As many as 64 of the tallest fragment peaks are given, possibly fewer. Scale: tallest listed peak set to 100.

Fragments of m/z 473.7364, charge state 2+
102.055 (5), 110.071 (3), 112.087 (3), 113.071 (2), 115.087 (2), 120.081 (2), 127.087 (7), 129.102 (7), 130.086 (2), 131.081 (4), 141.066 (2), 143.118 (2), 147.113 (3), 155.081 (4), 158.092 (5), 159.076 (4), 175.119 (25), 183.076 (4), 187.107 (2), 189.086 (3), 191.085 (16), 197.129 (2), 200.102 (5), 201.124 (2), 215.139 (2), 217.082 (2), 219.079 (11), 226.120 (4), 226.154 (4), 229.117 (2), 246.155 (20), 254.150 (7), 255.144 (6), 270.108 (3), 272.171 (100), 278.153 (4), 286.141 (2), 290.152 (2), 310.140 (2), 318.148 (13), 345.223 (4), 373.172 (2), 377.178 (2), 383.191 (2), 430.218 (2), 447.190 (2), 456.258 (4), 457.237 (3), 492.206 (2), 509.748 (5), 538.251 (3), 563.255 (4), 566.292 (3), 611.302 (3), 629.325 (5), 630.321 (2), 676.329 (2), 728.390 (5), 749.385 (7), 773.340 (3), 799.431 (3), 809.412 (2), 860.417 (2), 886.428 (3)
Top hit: M[Oxidation]AVELDPR (confidence 0.99)
Mods: oxidation on M1
Elemental formula: C39H67N11O14S
Theoretical neutral mass: 945.4590 Da
Share of listed intensity explained: 59%
Bond coverage: 6 of 7
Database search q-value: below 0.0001
Protein: Imidazoleglycerol-phosphate dehydratase (hisB, Q1LIA8)
Position in protein: 176-183
Protein's organism: Cupriavidus metallidurans
Precursor neutral mass: 945.458 Da
Stretches of unproven order: L5-D6
Peak identities: 272.171 y2; 175.119 y1; 191.085 a2; 318.148 b3; 219.079 b2; 254.150 b3-CH4SO; 255.144 y2-NH3; 102.055 E immonium; 629.325 y5; 728.390 y6; 158.092 y1-NH3; 155.081 b2-CH4SO; 611.302 b6-CH4SO; 112.087 R-NH3 immonium; 799.431 y7; 229.117 int(VE); 290.152 a3; 383.191 b4-CH4SO; 447.190 b4; 201.124 int(VE-CO)

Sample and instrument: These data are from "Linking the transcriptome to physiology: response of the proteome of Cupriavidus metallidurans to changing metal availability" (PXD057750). The sample analysed here came from Cupriavidus metallidurans CH34. Conditions of this sample: medium: Tris-buffered mineral salt medium with sodium gluconate. Digestion enzyme: trypsin. Spectra were acquired by HCD fragmentation; the instrument was Orbitrap Exploris 480.